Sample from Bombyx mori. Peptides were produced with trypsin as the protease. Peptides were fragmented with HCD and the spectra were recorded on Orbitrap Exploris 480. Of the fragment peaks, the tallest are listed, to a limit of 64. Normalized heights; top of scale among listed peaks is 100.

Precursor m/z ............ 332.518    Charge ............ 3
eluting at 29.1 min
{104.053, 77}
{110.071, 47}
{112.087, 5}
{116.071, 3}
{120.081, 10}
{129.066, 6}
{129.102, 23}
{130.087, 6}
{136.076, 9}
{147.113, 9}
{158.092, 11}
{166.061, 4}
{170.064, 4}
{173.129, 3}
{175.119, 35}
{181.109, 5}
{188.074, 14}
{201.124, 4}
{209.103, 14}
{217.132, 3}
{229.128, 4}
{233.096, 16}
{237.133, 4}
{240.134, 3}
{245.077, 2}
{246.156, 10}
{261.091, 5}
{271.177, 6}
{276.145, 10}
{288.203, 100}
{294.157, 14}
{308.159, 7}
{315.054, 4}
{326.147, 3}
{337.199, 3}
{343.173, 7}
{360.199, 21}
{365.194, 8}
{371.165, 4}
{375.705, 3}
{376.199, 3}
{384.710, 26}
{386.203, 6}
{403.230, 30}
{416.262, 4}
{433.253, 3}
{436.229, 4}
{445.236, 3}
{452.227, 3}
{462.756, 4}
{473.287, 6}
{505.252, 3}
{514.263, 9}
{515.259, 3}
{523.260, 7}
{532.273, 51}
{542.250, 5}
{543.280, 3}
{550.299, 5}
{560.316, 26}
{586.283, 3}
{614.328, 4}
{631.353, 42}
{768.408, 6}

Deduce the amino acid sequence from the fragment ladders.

A neutral mass of 994.532 Da follows from the precursor at m/z 332.518 with charge 3+.

y fragments, read from the C-terminus, starting with one water and one proton (19.018):
y1 175.119: +156.101 = R
y2 246.156: +71.037 = A
y3 360.199: +114.043 = N
y4 473.287: +113.088 = L/I
y5 560.316: +87.029 = S
y6 631.353: +71.037 = A
y7 768.408: +137.055 = H
Taking the last y ion from MH+ leaves 227.13 = a gap consistent with A + R, or L/I + N, or Q + V

We read the b series from the N-terminus, starting from a proton (1.007):
b? 129.066: +128.059 = a gap consistent with Q, or A + G
b? 365.194: +236.128 = a gap consistent with H + V
b? 436.229: +71.035 = A
b? 523.260: +87.031 = S

The complement of y 768.408 lies 99.07 from b 129.066: V

Putting the steps together: <gap 128.059>VHASLNAR. This is not a full sequence. L stands for leucine or isoleucine, which have the same mass.

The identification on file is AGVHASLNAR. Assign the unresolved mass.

- AG: calculated 128.059, observed 128.059
Whole peptide: calculated 994.531 Da, measured 994.532.

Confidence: 0.99
Fragment assignments: 110.071 [H immonium], 112.087 [R-NH3 immonium], 129.066 [b2], 158.092 [y1-NH3], 175.119 [y1], 229.128 [y2-NH3], 246.156 [y2], 294.157 [internal-GVH], 337.199 [a4], 343.173 [y3-NH3], 360.199 [y3], 365.194 [b4], 375.705 [b8^2], 376.199 [y7-NH3^2], 384.710 [y7^2], 386.203 [internal-ASLN], 436.229 [b5], 462.756 [y9^2], 473.287 [y4], 505.252 [b6-H2O], 523.260 [b6], 560.316 [y5], 614.328 [y6-NH3], 631.353 [y6], 768.408 [y7]